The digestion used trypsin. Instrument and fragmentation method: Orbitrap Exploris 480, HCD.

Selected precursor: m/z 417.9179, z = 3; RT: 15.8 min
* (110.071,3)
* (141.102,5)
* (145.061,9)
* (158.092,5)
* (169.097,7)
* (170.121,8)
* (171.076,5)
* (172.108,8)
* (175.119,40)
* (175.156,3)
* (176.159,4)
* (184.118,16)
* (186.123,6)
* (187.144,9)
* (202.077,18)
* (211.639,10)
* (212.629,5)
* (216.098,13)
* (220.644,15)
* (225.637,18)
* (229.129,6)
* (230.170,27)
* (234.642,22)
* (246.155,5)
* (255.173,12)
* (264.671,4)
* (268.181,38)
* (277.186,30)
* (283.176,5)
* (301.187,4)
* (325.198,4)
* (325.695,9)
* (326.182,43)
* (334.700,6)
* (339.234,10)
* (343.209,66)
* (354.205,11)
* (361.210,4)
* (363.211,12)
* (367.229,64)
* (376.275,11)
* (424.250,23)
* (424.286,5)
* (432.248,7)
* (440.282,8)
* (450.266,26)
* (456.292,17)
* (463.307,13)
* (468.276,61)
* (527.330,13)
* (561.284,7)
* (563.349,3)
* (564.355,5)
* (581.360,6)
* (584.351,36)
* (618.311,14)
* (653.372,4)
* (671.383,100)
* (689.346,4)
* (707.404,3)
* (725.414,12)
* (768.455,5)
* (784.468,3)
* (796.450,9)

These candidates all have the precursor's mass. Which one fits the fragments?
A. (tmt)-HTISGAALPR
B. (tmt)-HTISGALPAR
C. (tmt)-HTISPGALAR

B, that is, (tmt)-HTISGALPAR. Number of matched b and y ions: 15 for A, 18 for B and 11 for C.

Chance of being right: 99%
Marked peaks: 110.071 imm H, 141.102 internal PA-CO, 145.061 internal SG, 158.092 y1-NH3, 169.097 internal PA, 172.108 y3^2+, 175.119 y1, 184.118 b1^2+, 216.098 internal SGA, 225.637 b2-H2O^2+, 229.129 y2-NH3, 230.170 whole tag, 234.642 b2^2+, 246.155 y2, 325.198 y3-H2O, 325.695 b4-H2O^2+, 326.182 y3-NH3, 334.700 b4^2+, 339.234 a1, 343.209 y3, 354.205 b5-H2O^2+, 363.211 b5^2+, 367.229 b1, 440.282 a2, 450.266 b2-H2O, 456.292 y4, 468.276 b2, 527.330 y5, 563.349 b3-H2O, 581.360 b3, 584.351 y6, 653.372 y7-H2O, 671.383 y7, 707.404 b5-H2O, 725.414 b5, 768.455 a6, 784.468 y8, 796.450 b6